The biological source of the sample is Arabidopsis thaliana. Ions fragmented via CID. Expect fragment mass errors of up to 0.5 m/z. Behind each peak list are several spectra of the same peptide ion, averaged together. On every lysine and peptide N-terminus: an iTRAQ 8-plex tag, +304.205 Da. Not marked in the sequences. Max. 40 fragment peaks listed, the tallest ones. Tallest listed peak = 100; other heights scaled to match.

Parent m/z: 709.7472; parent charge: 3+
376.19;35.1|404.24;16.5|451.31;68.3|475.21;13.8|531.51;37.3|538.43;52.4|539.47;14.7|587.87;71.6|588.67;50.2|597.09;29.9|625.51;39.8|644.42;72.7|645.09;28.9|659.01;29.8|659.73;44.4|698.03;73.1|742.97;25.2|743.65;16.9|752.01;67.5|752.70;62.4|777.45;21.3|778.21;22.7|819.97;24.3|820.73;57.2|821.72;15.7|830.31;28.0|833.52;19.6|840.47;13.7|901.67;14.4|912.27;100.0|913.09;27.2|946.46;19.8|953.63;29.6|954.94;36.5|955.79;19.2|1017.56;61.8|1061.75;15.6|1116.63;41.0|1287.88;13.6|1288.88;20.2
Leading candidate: APNFVVELIQSSSK [very likely, 90%]
Modifications: only the fixed ones
Matched intensity: 42%
From protein: Red chlorophyll catabolite reductase, chloroplastic (RCCR, Q8LDU4)
Protein positions: 148-161
Order taken from the database: P2-V5, V6-E7, Q10-S11
Labelled peaks: 451.31: y1 | 538.43: y2 | 625.51: y3 | 840.47: y5 | 953.63: y6 | 376.19: b1 | 833.52: b5 | 1061.75: b7 | 531.51: b7^2 | 587.87: b8^2 | 1287.88: b9 | 644.42: b9^2 | 752.01: b11^2 | 742.97: b11-H2O^2 | 830.31: b13-H2O^2 | 539.47: y2 iso1